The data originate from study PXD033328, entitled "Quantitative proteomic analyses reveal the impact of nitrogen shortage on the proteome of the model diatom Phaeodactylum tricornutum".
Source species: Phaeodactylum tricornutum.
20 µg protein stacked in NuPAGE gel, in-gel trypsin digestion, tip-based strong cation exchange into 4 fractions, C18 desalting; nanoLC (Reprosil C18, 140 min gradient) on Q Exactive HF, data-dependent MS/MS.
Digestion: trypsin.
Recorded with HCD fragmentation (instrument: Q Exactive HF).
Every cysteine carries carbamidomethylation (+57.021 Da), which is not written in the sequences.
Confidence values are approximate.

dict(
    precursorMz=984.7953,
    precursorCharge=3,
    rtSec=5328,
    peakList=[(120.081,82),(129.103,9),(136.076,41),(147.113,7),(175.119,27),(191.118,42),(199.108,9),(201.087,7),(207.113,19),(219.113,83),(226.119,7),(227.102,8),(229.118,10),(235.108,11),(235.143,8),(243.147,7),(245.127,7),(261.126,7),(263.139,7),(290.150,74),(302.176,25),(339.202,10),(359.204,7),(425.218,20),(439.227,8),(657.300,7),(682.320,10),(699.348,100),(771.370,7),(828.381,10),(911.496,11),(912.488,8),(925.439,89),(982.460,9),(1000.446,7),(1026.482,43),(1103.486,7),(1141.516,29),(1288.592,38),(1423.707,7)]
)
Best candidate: FAAYVNDGQNKLDDIFDTPEPYYTR - fairly high
PTMs: none | Monoisotopic mass: 2951.3614 Da | Precursor error: +0.9 ppm | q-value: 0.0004 | Protein: peptidylprolyl isomerase (PTTT1_LOCUS12301, A0A8J9T1S3) | Organism: Phaeodactylum tricornutum | Precursor neutral mass: 2951.364 Da
Ions assigned: imm F (120.081) | imm Y (136.076) | y1 (175.119) | a2 (191.118) | internal TP (199.108) | internal AY-CO (207.113) | b2 (219.113) | internal PE (227.102) | internal LD (229.118) | internal AY (235.108) | internal YV-CO (235.143) | internal NK (243.147) | internal YV (263.139) | b3 (290.150) | y3 (439.227) | y5-NH3 (682.320) | y5 (699.348) | y6 (828.381) | y7 (925.439) | y8 (1026.482) | y9 (1141.516) | y10 (1288.592)